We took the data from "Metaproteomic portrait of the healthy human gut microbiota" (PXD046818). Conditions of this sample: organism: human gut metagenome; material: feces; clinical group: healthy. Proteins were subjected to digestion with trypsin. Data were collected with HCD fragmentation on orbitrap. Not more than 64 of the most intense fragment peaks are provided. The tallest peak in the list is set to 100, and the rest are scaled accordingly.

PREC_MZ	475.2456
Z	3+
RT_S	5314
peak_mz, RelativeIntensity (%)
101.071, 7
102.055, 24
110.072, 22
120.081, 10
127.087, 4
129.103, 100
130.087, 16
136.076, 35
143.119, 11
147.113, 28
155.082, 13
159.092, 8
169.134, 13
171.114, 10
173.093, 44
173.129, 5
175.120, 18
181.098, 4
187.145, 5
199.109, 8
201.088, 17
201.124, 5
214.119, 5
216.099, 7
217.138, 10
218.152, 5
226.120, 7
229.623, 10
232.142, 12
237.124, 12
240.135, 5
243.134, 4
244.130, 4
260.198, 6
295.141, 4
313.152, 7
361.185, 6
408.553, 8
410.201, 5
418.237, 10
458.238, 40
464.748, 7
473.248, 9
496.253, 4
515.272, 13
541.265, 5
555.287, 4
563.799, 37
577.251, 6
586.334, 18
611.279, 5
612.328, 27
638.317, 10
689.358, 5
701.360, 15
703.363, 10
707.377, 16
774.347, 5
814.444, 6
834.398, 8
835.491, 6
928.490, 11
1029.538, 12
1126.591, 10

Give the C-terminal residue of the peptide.
It is arginine (R).

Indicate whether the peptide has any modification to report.
The answer is no.

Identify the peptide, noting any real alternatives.
AEPPTNLDKPEGR
Certainty: very high
Not ruled out: none

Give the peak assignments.
imm(E) at 102.06, a2 at 173.09, y1 at 175.12, y3++ at 181.10, b2 at 201.09, y4++ at 229.62, y2 at 232.14, PTN-H2O internal at 295.14, PTN internal at 313.15, y3 at 361.19, y11+++ at 408.55, y4 at 458.24, y8++ at 464.75, y9++ at 515.27, PTNLD internal at 541.27, y10-NH3++ at 555.29, y10++ at 563.80, y5 at 586.33, y11++ at 612.33, PPTNLD internal at 638.32, y6 at 701.36, y7 at 814.44, y8 at 928.49, y9 at 1029.54, y10 at 1126.59